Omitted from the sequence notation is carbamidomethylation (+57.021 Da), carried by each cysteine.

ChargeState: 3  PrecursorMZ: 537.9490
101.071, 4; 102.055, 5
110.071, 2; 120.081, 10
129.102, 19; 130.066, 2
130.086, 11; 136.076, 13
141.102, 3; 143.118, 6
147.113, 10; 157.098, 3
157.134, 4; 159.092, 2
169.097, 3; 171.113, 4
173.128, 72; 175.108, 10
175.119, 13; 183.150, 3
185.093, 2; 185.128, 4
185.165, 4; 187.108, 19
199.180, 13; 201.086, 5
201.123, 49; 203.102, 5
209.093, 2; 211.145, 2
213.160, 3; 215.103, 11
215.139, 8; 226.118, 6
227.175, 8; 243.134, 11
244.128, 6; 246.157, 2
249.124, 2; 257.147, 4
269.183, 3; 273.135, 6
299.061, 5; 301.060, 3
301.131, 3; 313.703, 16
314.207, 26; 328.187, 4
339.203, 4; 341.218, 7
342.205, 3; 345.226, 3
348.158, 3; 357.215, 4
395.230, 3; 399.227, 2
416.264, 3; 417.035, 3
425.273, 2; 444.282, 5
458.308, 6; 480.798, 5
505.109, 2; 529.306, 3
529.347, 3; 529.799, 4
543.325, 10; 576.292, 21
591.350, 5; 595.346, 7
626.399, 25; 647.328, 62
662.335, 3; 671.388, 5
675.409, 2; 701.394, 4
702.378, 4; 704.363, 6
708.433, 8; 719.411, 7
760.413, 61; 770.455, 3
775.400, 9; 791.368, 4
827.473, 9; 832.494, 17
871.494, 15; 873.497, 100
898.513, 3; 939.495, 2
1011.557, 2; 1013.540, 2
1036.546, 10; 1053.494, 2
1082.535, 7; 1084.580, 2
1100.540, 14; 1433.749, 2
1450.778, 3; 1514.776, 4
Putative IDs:
1) DVIAEADAGGSPALVAR | 90%
Mods: none
Chemical formula: C68H114N20O25
Theoretical neutral mass: 1610.8264 Da
Precursor mass error: -0.8 ppm
Matched intensity: 14%
Bonds covered: 15 of 16
Labelled peaks:
ion	m/z
y1	175.119
y2	246.157
y3	345.226
y4	458.308
y5	529.347
y6	626.399
y6^2+	313.703
y7^2+	357.215
y8	770.455
y9	827.473
y10	898.513
y11	1013.540
y12	1084.580
b2	215.103
b3	328.187
b4	399.227
a2	187.108
immonium E	102.055

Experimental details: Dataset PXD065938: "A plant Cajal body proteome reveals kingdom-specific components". Sample: Nicotiana benthamiana. Recorded for this sample: material: leaf nuclear fractions and isolated Cajal bodies; extract: fluorescence-activated sorted nuclei and particles, crosslink reversed; method: label-free, Orbitrap Exploris 480, top20 HCD; pooled peak list. Digestion enzyme: trypsin. The peak lists were processed by MaxQuant, which moves fragments of known charge to their 1+ m/z.